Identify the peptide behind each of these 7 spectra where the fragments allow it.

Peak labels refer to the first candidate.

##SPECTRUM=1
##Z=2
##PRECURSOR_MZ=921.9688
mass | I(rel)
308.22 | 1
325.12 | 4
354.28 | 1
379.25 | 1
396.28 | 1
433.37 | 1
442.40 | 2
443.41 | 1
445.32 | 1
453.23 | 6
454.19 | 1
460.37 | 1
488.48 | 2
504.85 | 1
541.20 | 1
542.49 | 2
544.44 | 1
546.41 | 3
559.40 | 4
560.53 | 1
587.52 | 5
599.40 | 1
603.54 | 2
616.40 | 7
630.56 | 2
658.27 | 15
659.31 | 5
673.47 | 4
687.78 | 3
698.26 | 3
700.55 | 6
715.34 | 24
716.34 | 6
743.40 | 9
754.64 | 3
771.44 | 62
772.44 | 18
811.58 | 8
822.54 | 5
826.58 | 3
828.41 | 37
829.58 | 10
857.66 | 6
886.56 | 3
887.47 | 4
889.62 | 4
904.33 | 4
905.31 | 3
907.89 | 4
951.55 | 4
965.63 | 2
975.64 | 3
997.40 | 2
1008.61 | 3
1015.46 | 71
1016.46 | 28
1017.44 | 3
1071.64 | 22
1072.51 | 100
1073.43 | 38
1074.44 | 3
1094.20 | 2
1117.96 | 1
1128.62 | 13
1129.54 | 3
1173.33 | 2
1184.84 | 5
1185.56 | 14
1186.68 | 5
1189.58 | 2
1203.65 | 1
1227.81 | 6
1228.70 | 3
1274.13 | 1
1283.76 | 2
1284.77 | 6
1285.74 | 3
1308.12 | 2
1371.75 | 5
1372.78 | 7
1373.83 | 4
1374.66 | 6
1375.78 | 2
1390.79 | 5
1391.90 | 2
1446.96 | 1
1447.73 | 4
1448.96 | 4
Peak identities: y9 1015.46, y10 +L 1128.62, y12 +YV 1390.79, b4 453.23, b5 +Y 616.40, b6 +V 715.34, b7 +L 828.41, b6-NH3 698.26, b4 isotope 454.19, b6 isotope 716.34, b7 isotope 829.58, y9 isotope 1016.46, y10 isotope 1129.54, y12 isotope 1391.90
Peptide: (cam)-APQVYVLPPPAEEM(ox)TK - 0.75
Precursor neutral mass: 1841.923 Da

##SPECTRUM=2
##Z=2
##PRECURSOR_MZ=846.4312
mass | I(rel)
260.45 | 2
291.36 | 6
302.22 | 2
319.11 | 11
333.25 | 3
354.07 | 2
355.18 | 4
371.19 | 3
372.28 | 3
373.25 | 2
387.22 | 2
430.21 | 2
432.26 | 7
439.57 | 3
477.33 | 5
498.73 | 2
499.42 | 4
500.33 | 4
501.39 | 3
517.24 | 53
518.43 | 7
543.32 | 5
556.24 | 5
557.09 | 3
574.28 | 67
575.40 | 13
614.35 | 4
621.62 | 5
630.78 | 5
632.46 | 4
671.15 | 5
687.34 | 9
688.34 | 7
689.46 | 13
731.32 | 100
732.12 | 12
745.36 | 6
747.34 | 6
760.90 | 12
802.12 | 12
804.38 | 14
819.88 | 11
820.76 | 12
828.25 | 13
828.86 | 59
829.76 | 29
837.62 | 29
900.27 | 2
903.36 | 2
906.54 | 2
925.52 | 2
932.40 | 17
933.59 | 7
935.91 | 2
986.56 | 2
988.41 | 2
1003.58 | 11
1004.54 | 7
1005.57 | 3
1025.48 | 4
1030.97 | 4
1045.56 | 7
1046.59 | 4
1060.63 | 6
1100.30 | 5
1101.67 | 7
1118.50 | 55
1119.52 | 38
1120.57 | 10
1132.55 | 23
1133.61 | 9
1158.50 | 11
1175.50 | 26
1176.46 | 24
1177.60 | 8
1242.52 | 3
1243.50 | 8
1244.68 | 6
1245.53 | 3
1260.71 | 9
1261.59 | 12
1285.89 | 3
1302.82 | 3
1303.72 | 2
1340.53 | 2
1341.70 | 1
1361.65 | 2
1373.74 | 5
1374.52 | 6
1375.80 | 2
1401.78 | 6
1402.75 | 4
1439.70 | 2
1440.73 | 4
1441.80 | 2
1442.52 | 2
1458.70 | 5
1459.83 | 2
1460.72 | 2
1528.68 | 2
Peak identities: none
Peptide: not identified
Precursor neutral mass: 1690.848 Da

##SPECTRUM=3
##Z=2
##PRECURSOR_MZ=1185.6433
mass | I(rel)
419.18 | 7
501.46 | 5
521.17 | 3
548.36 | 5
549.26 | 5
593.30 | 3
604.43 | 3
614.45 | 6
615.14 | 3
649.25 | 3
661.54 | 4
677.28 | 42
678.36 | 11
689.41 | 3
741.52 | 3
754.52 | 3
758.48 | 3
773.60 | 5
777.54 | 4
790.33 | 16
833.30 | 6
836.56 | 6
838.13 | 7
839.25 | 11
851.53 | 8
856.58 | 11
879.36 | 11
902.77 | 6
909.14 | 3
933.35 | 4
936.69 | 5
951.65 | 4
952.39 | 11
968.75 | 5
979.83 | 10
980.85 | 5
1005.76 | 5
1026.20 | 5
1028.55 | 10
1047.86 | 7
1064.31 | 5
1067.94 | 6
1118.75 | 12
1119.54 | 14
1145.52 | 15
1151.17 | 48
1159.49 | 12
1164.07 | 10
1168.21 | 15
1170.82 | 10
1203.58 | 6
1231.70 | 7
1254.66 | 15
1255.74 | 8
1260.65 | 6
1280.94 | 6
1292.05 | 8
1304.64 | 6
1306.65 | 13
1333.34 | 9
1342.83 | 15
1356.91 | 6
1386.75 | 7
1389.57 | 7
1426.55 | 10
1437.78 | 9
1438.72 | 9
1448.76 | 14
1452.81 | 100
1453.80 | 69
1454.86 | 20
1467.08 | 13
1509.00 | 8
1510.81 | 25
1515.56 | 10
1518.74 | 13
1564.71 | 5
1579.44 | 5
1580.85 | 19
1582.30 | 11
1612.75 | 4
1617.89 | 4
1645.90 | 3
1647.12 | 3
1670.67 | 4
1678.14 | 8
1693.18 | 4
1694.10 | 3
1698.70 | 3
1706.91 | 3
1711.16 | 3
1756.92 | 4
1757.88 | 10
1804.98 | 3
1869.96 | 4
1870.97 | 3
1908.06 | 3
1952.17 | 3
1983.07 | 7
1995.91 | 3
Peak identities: y4 501.46, y5 +I 614.45, y7 +LE 856.58, y9 +GD 1028.55, y11 +PE 1254.66, y13 +PT 1452.81, y14 +K 1580.85, y17 +EEL 1952.17, y18(2+) +V 1026.20, b3 +(cam)-VYV 419.18, b4 +E 548.36, b5 +E 677.28, b6 +L 790.33, b15 1756.92, b16 +I 1869.96, b17 +L 1983.07, y16-H2O 1804.98, a5 649.25, y11 isotope 1255.74, y13 isotope 1453.80, b16 isotope 1870.97
Peptide: (cam)-VYVEELKPTPEGDLEILLQK - 0.75
Precursor neutral mass: 2369.272 Da

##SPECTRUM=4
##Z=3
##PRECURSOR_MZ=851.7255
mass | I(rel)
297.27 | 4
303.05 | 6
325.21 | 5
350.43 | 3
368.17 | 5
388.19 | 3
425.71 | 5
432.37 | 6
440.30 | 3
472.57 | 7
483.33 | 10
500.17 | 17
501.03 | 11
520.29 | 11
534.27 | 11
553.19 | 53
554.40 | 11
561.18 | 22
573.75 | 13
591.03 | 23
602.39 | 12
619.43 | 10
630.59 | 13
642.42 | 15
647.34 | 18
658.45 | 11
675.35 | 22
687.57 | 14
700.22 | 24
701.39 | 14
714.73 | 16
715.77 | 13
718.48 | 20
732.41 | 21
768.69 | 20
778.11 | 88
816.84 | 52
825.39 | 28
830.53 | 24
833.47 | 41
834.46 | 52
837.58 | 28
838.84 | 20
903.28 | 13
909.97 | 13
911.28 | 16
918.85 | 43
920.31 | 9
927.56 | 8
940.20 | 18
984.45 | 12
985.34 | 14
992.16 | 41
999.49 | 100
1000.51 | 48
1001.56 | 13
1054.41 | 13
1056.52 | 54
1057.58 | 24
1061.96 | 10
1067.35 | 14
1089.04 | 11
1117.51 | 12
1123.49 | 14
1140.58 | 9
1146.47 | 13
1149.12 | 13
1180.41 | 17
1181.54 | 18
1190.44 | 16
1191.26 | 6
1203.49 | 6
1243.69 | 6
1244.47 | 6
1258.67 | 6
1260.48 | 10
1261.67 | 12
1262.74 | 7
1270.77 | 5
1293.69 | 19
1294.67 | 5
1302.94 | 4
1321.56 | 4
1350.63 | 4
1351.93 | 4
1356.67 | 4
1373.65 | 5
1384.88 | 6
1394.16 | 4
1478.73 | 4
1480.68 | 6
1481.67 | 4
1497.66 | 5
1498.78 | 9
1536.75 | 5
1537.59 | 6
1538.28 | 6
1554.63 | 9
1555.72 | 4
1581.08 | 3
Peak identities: y3 +EQR 432.37, y4 +E 561.18, y5 +N 675.35, y8 +PNL 999.49, y9 +M(ox) 1146.47, y10 +N 1260.48, y11 +L 1373.65, y11(2+) 687.57, y14(2+) +YE(cam)I 918.85, y15(2+) +F 992.16, b4 500.17, b6 +AF 718.48, b8 +YE(cam) 1067.35, b10 +IL 1293.69, b10(2+) 647.34, b12 +NM(ox) 1554.63, b12(2+) 778.11, b15(2+) +PNL 940.20, y11-NH3 1356.67, b3-H2O 368.17, b5-H2O 553.19, b12-H2O 1536.75, y8 isotope 1000.51, b10 isotope 1294.67, b12 isotope 1555.72
Peptide: EQQNAFYE(cam)ILNM(ox)PNLNEEQR - 0.65
Precursor neutral mass: 2552.155 Da

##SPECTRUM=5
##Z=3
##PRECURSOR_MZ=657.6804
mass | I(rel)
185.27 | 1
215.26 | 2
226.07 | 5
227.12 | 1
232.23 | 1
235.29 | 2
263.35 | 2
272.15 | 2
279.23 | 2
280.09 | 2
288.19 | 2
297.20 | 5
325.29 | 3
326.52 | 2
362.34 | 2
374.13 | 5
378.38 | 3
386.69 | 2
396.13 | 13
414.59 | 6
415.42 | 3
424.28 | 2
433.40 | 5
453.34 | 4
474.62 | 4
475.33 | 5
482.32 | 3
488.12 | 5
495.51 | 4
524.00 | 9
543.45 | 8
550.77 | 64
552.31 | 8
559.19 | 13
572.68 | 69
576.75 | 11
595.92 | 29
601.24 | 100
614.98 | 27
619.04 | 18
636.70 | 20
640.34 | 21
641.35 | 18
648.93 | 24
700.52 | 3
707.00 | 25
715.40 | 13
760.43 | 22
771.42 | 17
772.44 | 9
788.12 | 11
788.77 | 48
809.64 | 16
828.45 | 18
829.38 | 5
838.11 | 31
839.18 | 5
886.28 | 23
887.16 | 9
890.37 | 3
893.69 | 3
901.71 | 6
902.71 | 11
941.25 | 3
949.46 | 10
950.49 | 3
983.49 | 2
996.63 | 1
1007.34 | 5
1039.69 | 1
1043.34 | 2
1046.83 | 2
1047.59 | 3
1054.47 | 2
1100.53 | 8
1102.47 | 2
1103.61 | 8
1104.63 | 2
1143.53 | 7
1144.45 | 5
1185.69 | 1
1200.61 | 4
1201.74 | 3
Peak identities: none
Peptide: unknown
Precursor neutral mass: 1970.019 Da

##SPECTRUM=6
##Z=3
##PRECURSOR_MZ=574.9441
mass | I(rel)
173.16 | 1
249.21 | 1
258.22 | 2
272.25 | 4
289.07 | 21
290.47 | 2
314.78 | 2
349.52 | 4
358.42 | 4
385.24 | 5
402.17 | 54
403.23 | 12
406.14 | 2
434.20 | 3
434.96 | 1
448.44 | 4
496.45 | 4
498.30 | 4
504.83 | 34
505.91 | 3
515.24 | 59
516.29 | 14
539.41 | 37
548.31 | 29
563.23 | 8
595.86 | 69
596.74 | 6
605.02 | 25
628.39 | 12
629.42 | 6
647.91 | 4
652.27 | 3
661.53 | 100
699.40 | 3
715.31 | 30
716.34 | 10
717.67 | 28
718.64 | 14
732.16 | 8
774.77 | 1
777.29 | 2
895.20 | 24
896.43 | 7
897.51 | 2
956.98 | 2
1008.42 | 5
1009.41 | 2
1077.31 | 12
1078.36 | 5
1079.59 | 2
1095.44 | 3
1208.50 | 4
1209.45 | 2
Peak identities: y2 +NR 289.07, y3 +L 402.17, y4 +I 515.24, y5 +L 628.39, y5(2+) 314.78, y6 +S 715.31, y8(2+) +YL 496.45, b6 732.16, b7 +Y 895.20, b8 +L 1008.42, b8(2+) 504.83, b9 +S 1095.44, b9(2+) 548.31, b10 +L 1208.50, b10(2+) 605.02, b11(2+) +I 661.53, b12(2+) +L 717.67, y4-NH3 498.30, b9-H2O 1077.31, b9-H2O(2+) 539.41, b10-H2O(2+) 595.86, b11-H2O(2+) 652.27, y3 isotope 403.23, y4 isotope 516.29, y5 isotope 629.42, y6 isotope 716.34, b8 isotope 1009.41, b9-H2O isotope 1078.36, b10 isotope 1209.45
Peptide: M(ox)PC(cam)TED(-h2o)YLSLILNR - 0.40; alternatively M(ox)PC(cam)TE(-h2o)DYLSLILNR - 0.35; alternatively M(ox)PC(cam)T(-h2o)EDYLSLILNR - 0.15
Organism: Bos taurus | Precursor neutral mass: 1721.810 Da

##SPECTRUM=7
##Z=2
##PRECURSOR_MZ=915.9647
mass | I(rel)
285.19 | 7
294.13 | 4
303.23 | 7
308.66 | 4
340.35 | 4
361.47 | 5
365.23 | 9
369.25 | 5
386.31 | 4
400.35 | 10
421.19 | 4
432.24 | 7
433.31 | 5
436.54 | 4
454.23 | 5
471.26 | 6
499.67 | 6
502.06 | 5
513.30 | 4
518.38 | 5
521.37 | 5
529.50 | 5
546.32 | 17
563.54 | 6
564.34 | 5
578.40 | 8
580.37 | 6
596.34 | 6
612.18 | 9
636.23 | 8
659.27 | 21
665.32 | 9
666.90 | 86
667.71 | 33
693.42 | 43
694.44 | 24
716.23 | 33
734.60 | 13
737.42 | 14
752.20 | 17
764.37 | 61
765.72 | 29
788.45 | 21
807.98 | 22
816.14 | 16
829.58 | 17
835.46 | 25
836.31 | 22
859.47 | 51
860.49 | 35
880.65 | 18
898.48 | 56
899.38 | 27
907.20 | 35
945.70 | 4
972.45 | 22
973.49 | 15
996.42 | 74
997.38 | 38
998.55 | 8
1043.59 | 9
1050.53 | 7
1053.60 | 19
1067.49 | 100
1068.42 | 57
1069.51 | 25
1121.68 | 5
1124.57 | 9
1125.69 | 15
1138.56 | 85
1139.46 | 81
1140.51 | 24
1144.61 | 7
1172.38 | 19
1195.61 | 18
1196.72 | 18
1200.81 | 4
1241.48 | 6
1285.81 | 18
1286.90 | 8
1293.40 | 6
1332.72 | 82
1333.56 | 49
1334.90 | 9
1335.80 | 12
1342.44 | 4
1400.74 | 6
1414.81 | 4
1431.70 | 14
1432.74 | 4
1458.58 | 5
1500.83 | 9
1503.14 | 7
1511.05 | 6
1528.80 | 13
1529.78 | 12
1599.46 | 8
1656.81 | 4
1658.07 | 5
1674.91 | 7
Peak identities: y3 +AGR 303.23, y4 +E 432.24, y5 +N 546.32, y6 +I 659.27, y7 +E 788.45, y8 +A 859.47, y9 +H 996.42, y10 +A 1067.49, y11 +A 1138.56, y12 +H(cam) 1332.72, y12(2+) 666.90, y13 +V 1431.70, y13(2+) 716.23, y14(2+) +A 752.20, y15(2+) +Q 816.14, b4 400.35, b6 +VH(cam) 693.42, b7 +A 764.37, b8 +A 835.46, b9 +H 972.45, b10 +A 1043.59, b12 +EI 1285.81, b14 +NE 1528.80, b16 +AG 1656.81, y3-H2O 285.19, y10-NH3 1050.53, a5 471.26, a6 665.32, a11 1144.61, precursor-H2O(2+) 907.20, b6 isotope 694.44, y8 isotope 860.49, b9 isotope 973.49, y9 isotope 997.38, y10 isotope 1068.42, b12 isotope 1286.90, y12 isotope 1333.56, y13 isotope 1432.74, b14 isotope 1529.78
Peptide: ISQAVH(cam)AAHAEINEAGR - 0.75
Precursor neutral mass: 1829.915 Da

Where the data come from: Sample organism: Mus musculus. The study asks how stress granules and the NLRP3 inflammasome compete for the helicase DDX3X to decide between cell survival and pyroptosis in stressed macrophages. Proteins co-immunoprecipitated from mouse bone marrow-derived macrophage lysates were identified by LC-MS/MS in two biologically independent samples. Cleaved with trypsin. Mass spectrometer used: Q Exactive. Expect fragment mass errors of up to 0.5 m/z.